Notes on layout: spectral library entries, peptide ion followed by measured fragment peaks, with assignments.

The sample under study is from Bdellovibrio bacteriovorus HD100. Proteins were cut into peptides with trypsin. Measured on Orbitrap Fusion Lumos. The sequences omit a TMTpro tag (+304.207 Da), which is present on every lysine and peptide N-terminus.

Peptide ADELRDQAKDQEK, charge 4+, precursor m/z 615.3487
223.144,0.02
226.822,0.18
230.170,0.13
233.179,0.09
241.154,0.20
266.124,0.04
269.149,0.12
305.215,0.11 "whole tag"
337.653,0.12
340.187,0.04
373.173,0.15
376.251,0.04 "b(1)"
388.288,0.07
408.690,0.08
445.257,0.03 "b(5)++"
451.320,0.28 "y(1)"
465.234,0.03
488.749,0.09
491.279,0.21 "b(2)"
502.771,0.08 "b(6)++"
511.259,0.07
552.366,0.11
566.776,0.10
580.361,0.07 "y(2)"
584.324,0.25 "b(10)+++"
594.336,0.07
594.671,0.17
613.690,0.15 "y(10)+++"
620.321,0.23 "b(3)"
656.706,0.09 "y(11)+++"
657.039,0.12 "y(11)+++ isotope"
761.077,0.16
766.417,0.62
766.751,1.00
810.432,0.03
810.934,0.04
813.944,0.04
823.451,0.04 "y(4)"
839.967,0.05
875.983,0.04 "b(10)++"
876.486,0.05 "b(10)++ isotope"
890.419,0.09
904.484,0.05
915.510,0.04
923.966,0.04
933.478,0.04
961.454,0.25
997.522,0.03
1068.554,0.33
1071.564,0.18
1074.572,0.23
1397.736,0.02
1428.696,0.02
1440.733,0.02
1442.710,0.02
1459.706,0.02
1595.841,0.03
1958.943,0.03
1974.956,0.05
1975.978,0.07
1983.981,0.03
1993.000,0.04
2003.978,0.03
2005.955,0.02
Est. probability: 99%

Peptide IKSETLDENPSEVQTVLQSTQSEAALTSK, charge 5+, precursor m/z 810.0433
167.080,0.04
212.102,0.05 "internal NP"
217.082,0.03 "internal SE"
226.811,0.10
226.827,0.26
230.113,0.04 "internal QT"
230.169,0.03
242.148,0.03 "internal LQ"
288.120,0.03 "internal SEA"
296.124,0.05 "internal PSE-H2O"
299.134,0.03 "internal NPS"
311.171,0.08 "internal VQT-H2O"
314.133,0.04 "internal PSE"
329.182,0.05 "internal VQT"
359.119,0.04 "internal DEN"
418.297,0.05 "b(1)"
442.265,0.03 "internal QTVL"
451.319,0.35 "y(1)"
458.223,0.03 "internal EVQT"
533.840,0.05 "b(4)++"
538.351,0.60 "y(2)"
547.313,0.03
579.330,0.08
584.363,0.09 "b(5)++"
596.663,0.05
599.005,0.04
602.667,0.08
639.399,0.57 "y(3)"
640.008,0.08
645.345,0.07
646.014,0.06
698.419,0.21 "b(7)++"
752.482,0.15 "y(4)"
754.741,0.07
755.070,0.14
760.743,0.09
762.942,0.32 "b(8)++"
772.760,0.05
788.094,0.05
805.964,0.07
819.459,0.06
819.962,1.00 "b(9)++"
823.522,0.12 "y(5)"
894.556,0.06 "y(6)"
903.007,0.05 "b(11)-H2O++"
903.497,0.10 "b(11)-NH3++"
912.006,0.10 "b(11)++"
967.518,0.10 "b(12)-H2O++"
968.016,0.15 "b(12)-NH3++"
976.525,0.43 "b(12)++"
1018.048,0.04
1026.059,0.22 "b(13)++"
1090.591,0.06
1110.635,0.03 "y(8)"
1131.604,0.06 "b(15)-H2O++"
1132.106,0.09 "b(15)-NH3++"
1181.151,0.04 "b(16)-H2O++"
1190.652,0.04
1238.181,0.03 "b(17)-NH3++"
1247.191,0.04
1426.770,0.03 "y(11)"
2316.523,0.03
2981.295,0.04
2982.029,0.07
Est. probability: 99%

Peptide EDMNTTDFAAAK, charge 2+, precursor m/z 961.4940
226.822,1.00
230.169,0.33
233.179,0.07
264.635,0.06
305.213,0.17 "whole tag"
388.286,0.08
406.260,0.07 "a(1)"
434.256,0.28 "b(1)"
451.319,0.76 "y(1)"
477.082,0.09
493.708,0.06
522.357,0.64 "y(2)"
549.284,0.62 "b(2)"
593.394,0.60 "y(3)"
664.430,0.39 "y(4)"
680.323,0.21 "b(3)"
732.885,0.08
745.429,0.13
794.365,0.28 "b(4)"
811.498,0.60 "y(5)"
895.418,0.14 "b(5)"
926.524,0.20 "y(6)"
952.487,0.23 "precursor-H2O++"
977.546,0.06
996.464,0.09 "b(6)"
1027.570,0.19 "y(7)"
1079.245,0.07
1111.488,0.91 "b(7)"
1128.618,0.15 "y(8)"
1230.562,0.12 "a(8)"
1242.658,0.09 "y(9)"
1258.557,0.46 "b(8)"
1329.590,0.49 "b(9)"
1373.710,0.17 "y(10)"
1400.631,0.36 "b(10)"
1458.217,0.07
1471.672,0.25 "b(11)"
1488.721,0.14 "y(11)"
1743.824,0.12
1749.836,0.09
1760.855,0.44
1763.839,0.22
1766.870,0.60
Est. probability: 99%